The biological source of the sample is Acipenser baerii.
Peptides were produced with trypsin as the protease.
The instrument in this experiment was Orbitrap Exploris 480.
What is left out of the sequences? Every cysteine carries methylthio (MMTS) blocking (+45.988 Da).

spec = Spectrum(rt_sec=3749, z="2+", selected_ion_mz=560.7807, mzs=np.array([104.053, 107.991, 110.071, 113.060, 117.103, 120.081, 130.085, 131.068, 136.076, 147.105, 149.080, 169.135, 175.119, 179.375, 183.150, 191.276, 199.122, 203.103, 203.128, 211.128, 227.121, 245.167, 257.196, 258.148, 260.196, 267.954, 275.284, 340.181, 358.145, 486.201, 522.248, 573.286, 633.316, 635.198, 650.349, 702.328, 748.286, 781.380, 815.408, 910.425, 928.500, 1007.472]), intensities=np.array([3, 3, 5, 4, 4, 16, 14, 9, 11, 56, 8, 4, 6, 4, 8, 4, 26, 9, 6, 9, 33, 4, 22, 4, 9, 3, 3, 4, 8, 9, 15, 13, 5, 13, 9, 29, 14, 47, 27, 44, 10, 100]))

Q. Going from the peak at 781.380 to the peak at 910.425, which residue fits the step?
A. Between the peaks lies a gap of 129.045, matching glutamate (E), for which the residue mass is 129.043.

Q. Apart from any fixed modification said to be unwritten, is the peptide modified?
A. No, none to report.

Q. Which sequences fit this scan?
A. IPEMQCLLK
ID confidence: confident, 99%

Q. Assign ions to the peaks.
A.
y2: 260.196
y5: 650.349
y6: 781.380
y7: 910.425
y8: 1007.472
b3: 340.181
b6: 748.286
y1-NH3: 130.085
y5-NH3: 633.316
a2: 183.150
internal PEM: 358.145
internal PEMQ: 486.201
internal PEMQC: 635.198
immonium M: 104.053

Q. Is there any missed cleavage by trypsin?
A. Missed sites: 0.